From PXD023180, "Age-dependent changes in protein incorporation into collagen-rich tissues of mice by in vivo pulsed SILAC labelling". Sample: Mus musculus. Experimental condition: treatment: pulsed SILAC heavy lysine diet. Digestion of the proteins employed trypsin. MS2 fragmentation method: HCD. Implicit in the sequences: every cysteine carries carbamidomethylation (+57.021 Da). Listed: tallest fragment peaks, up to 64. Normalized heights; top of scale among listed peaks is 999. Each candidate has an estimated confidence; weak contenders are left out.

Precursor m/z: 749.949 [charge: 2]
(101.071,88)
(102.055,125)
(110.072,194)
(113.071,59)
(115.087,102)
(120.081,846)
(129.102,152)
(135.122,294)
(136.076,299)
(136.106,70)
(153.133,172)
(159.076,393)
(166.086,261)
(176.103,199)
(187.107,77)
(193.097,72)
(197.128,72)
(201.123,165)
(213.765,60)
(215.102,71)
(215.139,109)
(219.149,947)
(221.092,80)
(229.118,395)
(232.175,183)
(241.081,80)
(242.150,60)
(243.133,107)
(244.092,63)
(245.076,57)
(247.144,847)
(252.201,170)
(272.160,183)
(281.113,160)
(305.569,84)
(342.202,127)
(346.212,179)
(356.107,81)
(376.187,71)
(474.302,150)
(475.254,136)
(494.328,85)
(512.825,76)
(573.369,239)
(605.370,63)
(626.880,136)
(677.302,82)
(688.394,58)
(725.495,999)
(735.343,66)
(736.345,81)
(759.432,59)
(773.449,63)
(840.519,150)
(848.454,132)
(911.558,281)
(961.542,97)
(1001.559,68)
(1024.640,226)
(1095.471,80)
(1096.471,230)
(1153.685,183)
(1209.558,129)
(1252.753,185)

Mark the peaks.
{"y1": 153.133, "y2": 252.201, "y4": 494.328, "y6": 725.495, "y7": 840.519, "y8": 911.558, "y9": 1024.640, "y9++": 512.825, "y10": 1153.685, "y11": 1252.753, "y11++": 626.880, "b2": 247.144, "b3": 346.212, "b4": 475.254, "y1-H2O": 135.122, "y1-NH3": 136.106, "a2": 219.149, "int(VE-CO)": 201.123, "int(EL-CO)": 215.139, "int(VE)": 229.118, "int(PK[+6.0201])": 232.175, "int(EL)": 243.133, "int(VEL)": 342.202, "int(PK[+6.0201]LE)": 474.302, "int(PK[+6.0201]LEV)": 573.369, "imm. E": 102.055, "imm. F": 120.081}

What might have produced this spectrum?
* FVVELADPK[+6.0201]LEVK[+6.0201] [99%]

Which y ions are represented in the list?
y1, y2, y4, y6, y7, y8, y9, y10 and y11.

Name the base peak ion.
The ion y6 accounts for m/z 725.495: the last 6 residues (PKLEVK), charge 1+.